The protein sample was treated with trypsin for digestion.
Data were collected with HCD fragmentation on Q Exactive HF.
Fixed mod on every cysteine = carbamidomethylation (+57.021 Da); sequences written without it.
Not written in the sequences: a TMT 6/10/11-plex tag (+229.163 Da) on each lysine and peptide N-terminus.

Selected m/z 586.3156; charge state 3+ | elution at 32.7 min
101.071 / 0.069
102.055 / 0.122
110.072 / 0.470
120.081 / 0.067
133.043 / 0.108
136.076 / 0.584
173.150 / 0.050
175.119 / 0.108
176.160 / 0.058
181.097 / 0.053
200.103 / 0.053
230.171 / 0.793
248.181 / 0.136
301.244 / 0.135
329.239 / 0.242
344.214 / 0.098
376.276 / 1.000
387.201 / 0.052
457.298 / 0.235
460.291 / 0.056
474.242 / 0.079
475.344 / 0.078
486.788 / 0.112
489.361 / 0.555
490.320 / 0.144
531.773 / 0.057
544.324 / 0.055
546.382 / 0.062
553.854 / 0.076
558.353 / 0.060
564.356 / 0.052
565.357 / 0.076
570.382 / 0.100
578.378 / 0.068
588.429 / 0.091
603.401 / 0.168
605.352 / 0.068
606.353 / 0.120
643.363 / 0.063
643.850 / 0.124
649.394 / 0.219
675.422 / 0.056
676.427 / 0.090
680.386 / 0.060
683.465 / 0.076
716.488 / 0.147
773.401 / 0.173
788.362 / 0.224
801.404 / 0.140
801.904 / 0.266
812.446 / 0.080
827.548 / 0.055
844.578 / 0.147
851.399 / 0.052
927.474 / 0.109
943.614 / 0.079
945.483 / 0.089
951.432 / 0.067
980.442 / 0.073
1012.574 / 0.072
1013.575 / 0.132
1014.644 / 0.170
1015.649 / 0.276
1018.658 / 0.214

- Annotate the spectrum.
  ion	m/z
C(cam) immonium	133.043
Y immonium	136.076
tag ion	230.171
b1	344.214
y1	376.276
b2	457.298
y2	489.361
b3	544.324
y3	649.394
b5	773.401
y4	812.446
b7-H2O	927.474
b7	945.483

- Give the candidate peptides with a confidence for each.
  NISNDATYCIK
Confidence in the match: secure

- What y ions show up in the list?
  y1, y2, y3 and y4.

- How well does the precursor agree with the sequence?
  The m/z should be 586.3150 in theory, so the error is +1.1 ppm.

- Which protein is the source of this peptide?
  Endoribonuclease LACTB2 (Lactb2, Q561R9), residues 92 to 102.

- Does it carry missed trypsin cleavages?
  It has none.